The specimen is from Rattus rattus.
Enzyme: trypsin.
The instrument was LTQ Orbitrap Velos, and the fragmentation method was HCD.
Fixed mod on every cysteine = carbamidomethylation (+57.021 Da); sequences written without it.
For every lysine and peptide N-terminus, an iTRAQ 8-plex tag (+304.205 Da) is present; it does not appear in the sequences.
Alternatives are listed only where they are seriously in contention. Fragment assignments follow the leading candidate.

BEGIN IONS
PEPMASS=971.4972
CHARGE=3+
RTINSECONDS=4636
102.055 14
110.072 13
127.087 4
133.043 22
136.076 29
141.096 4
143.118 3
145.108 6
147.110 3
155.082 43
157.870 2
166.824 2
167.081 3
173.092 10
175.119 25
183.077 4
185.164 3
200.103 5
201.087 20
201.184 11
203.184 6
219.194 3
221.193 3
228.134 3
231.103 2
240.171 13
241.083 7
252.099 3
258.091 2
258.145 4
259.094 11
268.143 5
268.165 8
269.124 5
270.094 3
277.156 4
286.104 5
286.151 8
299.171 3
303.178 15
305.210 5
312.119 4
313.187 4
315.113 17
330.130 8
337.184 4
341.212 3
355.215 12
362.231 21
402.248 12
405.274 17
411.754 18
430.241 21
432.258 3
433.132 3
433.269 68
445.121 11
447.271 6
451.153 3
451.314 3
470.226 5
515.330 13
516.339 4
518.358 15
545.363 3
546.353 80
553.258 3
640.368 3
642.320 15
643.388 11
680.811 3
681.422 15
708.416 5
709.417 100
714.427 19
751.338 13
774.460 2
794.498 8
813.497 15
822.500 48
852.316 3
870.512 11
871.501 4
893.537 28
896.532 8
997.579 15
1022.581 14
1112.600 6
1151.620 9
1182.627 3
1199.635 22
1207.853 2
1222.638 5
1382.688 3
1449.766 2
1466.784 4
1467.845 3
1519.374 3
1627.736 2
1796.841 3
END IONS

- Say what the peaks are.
  b4 709.417
b3 546.353
b2 433.269
b5 822.500
PG internal 155.082
imm Y 136.076
b6 893.537
y1 175.119
y11-CH4SO 1199.635
imm C(cam) 133.043
b1 362.231
AE internal 201.087
y6 714.427
CPG internal 315.113
a2 405.274
y9-CH4SO 997.579
a3 518.358
y2 303.178
a4 681.422
y7 813.497
b7 1022.581
imm E 102.055
y4 515.330
y3 402.248
y5 643.388
EE internal 259.094
AE-CO internal 173.092
b8 1151.620
y8-CH4SO 896.532
a5 794.498
y2-NH3 286.151
AEE internal 330.130
PGI internal 268.165
EE-H2O internal 241.083
y10-CH4SO 1112.600
PGISD internal 470.226
tag ion 305.210
AQ internal 200.103
AQL internal 313.187
AE-H2O internal 183.077
PG-CO internal 127.087
GIS internal 258.145
y14-CH4SO 1466.784
y4 13C 516.339
IY internal 277.156
AEE-H2O internal 312.119
VAQ internal 299.171
b10 1382.688
VQ internal 228.134
QLV internal 341.212
SDTM[+15.9949] internal 451.153
CP internal 258.091

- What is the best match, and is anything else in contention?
  GAIYLAEEACPGISDTM[+15.9949]VAQLVQR
Conf.: 0.99

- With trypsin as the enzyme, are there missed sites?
  No, none.

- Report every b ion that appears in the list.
  b1, b2, b3, b4, b5, b6, b7, b8 and b10.